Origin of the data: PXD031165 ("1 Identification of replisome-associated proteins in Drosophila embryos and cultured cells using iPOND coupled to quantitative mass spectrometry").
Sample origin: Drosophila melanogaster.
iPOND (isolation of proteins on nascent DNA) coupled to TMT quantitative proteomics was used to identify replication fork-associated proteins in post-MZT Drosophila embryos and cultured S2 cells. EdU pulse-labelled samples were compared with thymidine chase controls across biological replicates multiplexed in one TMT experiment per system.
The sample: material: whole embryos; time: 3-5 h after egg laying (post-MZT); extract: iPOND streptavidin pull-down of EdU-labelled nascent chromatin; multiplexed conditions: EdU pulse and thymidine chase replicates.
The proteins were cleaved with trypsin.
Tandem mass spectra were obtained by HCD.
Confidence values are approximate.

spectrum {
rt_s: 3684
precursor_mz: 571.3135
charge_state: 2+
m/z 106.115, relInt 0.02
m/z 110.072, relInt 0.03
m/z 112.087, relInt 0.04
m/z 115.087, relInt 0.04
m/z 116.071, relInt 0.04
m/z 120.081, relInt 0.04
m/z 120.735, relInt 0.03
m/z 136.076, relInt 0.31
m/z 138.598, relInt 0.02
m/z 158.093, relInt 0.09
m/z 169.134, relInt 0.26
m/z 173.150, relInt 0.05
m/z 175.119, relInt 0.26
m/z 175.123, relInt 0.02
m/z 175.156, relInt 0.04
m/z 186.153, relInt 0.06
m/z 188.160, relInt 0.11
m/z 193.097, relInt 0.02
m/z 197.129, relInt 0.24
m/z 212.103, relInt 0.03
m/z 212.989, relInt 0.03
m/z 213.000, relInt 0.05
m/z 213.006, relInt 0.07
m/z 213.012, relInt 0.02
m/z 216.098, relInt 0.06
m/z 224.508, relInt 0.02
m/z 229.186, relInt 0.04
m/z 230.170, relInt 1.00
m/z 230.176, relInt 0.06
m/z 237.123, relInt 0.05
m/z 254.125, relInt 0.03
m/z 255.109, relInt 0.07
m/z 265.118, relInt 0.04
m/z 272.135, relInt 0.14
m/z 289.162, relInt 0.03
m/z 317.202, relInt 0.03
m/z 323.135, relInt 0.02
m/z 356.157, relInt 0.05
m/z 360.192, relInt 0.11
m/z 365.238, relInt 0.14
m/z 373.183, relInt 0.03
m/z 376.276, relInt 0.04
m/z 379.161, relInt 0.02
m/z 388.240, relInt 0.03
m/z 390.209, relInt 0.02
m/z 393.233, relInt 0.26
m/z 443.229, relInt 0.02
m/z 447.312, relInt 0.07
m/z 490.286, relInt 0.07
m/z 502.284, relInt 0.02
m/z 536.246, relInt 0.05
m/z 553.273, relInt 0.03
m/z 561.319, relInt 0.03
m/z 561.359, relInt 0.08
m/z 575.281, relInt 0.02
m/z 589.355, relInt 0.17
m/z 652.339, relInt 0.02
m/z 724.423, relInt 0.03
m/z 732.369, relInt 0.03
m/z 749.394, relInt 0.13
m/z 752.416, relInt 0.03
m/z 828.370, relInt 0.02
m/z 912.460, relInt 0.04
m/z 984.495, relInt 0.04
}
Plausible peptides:
1. [TMT6plex]-YPVYTNR, probability 99%
Modifications: a TMT 6/10/11-plex tag on the N-terminus
Calculated monoisotopic mass: 1140.6130 Da
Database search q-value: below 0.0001
Precursor neutral mass: 1140.612 Da
Order taken from the database: none
Assignments:
112.087 immonium R-NH3
136.076 immonium Y
158.093 y1-NH3
175.119 y1
230.170 intact tag
272.135 y2-NH3
289.162 y2
360.192 internal PVY
365.238 a1
373.183 y3-NH3
379.161 internal YTN
390.209 y3
393.233 b1
490.286 b2
536.246 y4-NH3
553.273 y4
561.359 a3
575.281 internal PVYTN
589.355 b3
652.339 y5
724.423 a4
732.369 y6-NH3
749.394 y6
752.416 b4